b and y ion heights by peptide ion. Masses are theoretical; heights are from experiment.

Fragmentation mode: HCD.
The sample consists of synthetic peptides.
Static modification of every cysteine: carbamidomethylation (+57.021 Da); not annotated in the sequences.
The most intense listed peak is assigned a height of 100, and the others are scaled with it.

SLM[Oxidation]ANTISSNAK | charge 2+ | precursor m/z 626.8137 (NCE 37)
147.11  63 y1
201.12  79 b2
218.15  23 y2
332.19  15 y3
348.16  30 b3
419.22  46 y4
506.26  100 y5
619.34  33 y6
720.39  27 y7
834.43  40 y8
905.47  60 y9

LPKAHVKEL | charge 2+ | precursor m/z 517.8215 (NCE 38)
132.10  25 y1
211.14  18 b2
261.14  6 y2
313.19  4 y5++
339.24  7 b3
348.71  3 y6++
387.75  9 b7++
389.24  52 y3
410.28  12 b4
412.75  20 y7++
452.27  21 b8++
461.28  100 y8++
488.31  22 y4
625.37  29 y5
646.40  24 b6
696.40  51 y6
774.50  5 b7
824.50  47 y7
903.54  8 b8
921.55  51 y8

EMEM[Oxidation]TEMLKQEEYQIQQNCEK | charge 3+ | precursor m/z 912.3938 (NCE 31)
147.11  28 y1
261.09  19 b2
276.16  11 y2
390.13  13 b3
436.19  38 y3
550.23  62 y4
678.29  47 y5
806.35  82 y6
862.90  11 y13++
919.43  100 y7
919.44  100 y14++
984.96  11 y15++
1047.49  33 y8
1100.01  11 y17++
1210.55  32 y9
1339.59  21 y10

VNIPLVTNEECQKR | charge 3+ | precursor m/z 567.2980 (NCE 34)
175.12  11 y1
214.12  100 b2
303.21  4 y2
327.20  3 b3
425.20  1 y6++
431.27  3 y3
482.22  6 y7++
532.74  16 y8++
582.28  22 y9++
591.30  11 y4
638.82  13 y10++
687.35  51 y11++
720.35  15 y5
743.89  5 y12++
849.39  13 y6
963.43  22 y7
1064.48  59 y8
1163.55  35 y9
1276.63  12 y10
1373.68  5 y11

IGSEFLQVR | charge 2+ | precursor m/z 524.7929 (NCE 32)
171.11  18 b2
175.12  8 y1
258.14  6 b3
258.17  1 y4++
274.19  7 y2
331.70  2 y5++
387.19  2 b4
402.25  16 y3
468.25  1 y8++
515.33  30 y4
534.26  1 b5
662.40  50 y5
791.44  16 y6
878.47  38 y7
935.49  100 y8

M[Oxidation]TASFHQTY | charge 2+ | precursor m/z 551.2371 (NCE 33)
182.08  92 y1
249.09  100 b2
283.13  45 y2
320.13  16 b3
346.15  6 b6++
348.16  4 y5++
410.18  9 b7++
411.19  14 y3
427.20  5 y7++
460.70  13 b8++
548.25  51 y4
554.23  15 b5
691.29  12 b6
695.31  22 y5
782.35  55 y6
819.35  12 b7
853.38  70 y7
920.39  10 b8
954.43  18 y8

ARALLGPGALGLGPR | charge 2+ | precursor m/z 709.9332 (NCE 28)
175.12  29 y1
228.15  31 b2
299.18  18 b3
329.19  17 y3
412.27  17 b4
499.30  10 y5
525.35  22 b5
582.37  15 b6
807.48  12 b9
837.49  45 y9
894.52  100 y10
920.57  14 b10
1007.60  39 y11
1090.67  40 b12
1120.68  22 y12
1147.69  18 b13
1191.72  55 y13

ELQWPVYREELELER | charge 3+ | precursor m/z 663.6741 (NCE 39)
175.12  49 y1
209.13  1 y3++
243.13  11 b2
304.16  4 y2
371.19  7 b3
417.25  16 y3
537.28  5 y8++
546.29  6 y4
557.27  1 b4
601.30  1 b9++
618.81  12 y9++
659.37  10 y5
668.35  12 y10++
716.88  100 y11++
788.41  7 y6
809.91  31 y12++
873.94  11 y13++
917.46  11 y7
1201.60  1 b9
1330.64  1 b10

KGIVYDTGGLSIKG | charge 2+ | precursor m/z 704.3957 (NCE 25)
186.12  7 b2
204.13  100 y2
299.21  26 b3
317.22  19 y3
398.28  44 b4
404.25  17 y4
446.23  4 b9++
502.77  4 b10++
546.29  12 b11++
561.34  18 b5
574.36  3 y6
631.38  6 y7
666.88  11 b13++
676.37  36 b6
732.43  35 y8
777.41  9 b7
834.44  6 b8
847.45  25 y9
891.46  13 b9
1004.54  30 b10
1010.52  60 y10
1091.57  48 b11
1109.58  28 y11
1204.66  75 b12
1222.67  5 y12
1279.69  26 y13

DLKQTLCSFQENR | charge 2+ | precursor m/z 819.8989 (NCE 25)
175.12  44 y1
289.16  18 y2
357.21  28 b3
418.20  19 y3
485.27  33 b4
705.84  89 y11++
762.39  100 y12++
780.36  23 y6
940.39  55 y7
1053.48  25 y8
1154.53  64 y9
1282.58  36 y10

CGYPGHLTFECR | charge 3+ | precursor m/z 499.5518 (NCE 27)
175.12  7 y1
218.06  25 b2
306.13  2 y4++
335.15  7 y2
336.63  21 b6++
381.12  19 b3
393.17  5 b7++
413.20  3 y6++
464.19  7 y3
481.73  16 y7++
510.24  10 y8++
535.20  5 b5
558.77  100 y9++
611.26  16 y4
640.30  28 y10++
668.81  22 y11++
672.26  7 b6
712.31  40 y5
825.39  20 y6

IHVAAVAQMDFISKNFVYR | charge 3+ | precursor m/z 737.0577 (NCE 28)
175.12  8 y1
251.15  95 b2
338.18  5 y2
350.22  45 b3
421.26  11 b4
457.25  6 y7++
492.29  12 b5
513.79  2 y8++
518.77  7 b10++
584.32  4 y4
587.32  12 y9++
591.36  12 b6
644.84  2 y10++
662.40  5 b7
698.36  14 y5
710.36  8 y11++
774.39  5 y12++
790.46  6 b8
809.91  21 y13++
826.46  6 y6
859.44  15 y14++
894.96  25 y15++
913.49  25 y7
930.48  79 y16++
980.01  100 y17++
1026.57  10 y8
1036.52  8 b10
1173.64  9 y9
1183.59  2 b11
1288.67  11 y10
1419.71  6 y11

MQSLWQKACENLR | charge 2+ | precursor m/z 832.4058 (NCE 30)
175.12  16 y1
260.11  53 b2
347.14  48 b3
402.25  15 y3
460.22  16 b4
531.29  8 y4
602.80  26 y9++
646.30  9 b5
659.34  26 y10++
691.32  34 y5
702.86  64 y11++
762.36  81 y6
766.89  15 y12++
774.36  9 b6
890.45  69 y7
902.46  7 b7
973.49  13 b8
1018.51  87 y8
1204.59  100 y9
1317.67  13 y10
1404.71  43 y11